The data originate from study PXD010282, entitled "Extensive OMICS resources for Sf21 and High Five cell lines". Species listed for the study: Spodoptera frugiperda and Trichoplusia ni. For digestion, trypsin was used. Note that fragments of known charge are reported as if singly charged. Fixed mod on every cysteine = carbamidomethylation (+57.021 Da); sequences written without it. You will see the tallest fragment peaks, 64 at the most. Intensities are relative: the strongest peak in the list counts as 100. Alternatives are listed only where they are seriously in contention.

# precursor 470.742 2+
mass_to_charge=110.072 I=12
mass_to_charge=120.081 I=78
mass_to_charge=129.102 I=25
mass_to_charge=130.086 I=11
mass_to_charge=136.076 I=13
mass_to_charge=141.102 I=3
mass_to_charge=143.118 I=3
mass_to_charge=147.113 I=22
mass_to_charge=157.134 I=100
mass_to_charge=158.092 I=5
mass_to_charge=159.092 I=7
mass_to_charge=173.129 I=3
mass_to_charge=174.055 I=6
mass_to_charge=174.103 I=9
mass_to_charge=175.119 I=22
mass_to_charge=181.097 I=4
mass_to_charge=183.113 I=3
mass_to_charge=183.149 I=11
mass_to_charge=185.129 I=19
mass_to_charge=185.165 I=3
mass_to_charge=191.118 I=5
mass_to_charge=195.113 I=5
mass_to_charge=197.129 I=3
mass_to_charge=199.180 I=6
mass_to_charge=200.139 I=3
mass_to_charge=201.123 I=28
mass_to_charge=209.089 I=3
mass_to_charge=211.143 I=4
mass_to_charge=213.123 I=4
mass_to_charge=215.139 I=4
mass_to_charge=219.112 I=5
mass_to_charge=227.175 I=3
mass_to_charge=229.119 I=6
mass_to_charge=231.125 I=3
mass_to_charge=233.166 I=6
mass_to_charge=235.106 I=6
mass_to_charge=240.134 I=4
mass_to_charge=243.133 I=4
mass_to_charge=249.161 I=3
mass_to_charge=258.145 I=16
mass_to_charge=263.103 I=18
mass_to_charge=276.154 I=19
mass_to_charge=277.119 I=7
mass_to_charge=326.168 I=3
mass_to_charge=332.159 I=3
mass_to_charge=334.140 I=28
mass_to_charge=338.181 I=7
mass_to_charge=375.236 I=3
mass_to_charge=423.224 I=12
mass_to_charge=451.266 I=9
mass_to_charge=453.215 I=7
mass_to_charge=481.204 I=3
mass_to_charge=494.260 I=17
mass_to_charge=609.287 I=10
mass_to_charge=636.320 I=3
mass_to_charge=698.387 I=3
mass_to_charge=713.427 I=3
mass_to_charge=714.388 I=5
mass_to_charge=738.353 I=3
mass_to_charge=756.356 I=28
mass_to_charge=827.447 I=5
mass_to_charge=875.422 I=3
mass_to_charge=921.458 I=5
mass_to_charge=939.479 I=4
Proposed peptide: AIFDAFEK (confidence 0.99)
Modifications: none | Molecular formula: C45H65N9O13 | Cleavages seen: 6 of 7 | Order not shown by the fragments: A1-I2
Fragment assignments: 120.081 = immonium F, 129.102 = y1-H2O, 130.086 = y1-NH3, 147.113 = y1, 157.134 = a2, 185.129 = b2, 191.118 = int. AF-CO, 219.112 = int. AF, 235.106 = int. FD-CO, 258.145 = y2-H2O, 263.103 = int. FD, 276.154 = y2, 277.119 = int. FE, 334.140 = int. FDA, 423.224 = y3, 481.204 = int. FDAF, 494.260 = y4, 609.287 = y5, 738.353 = y6-H2O, 756.356 = y6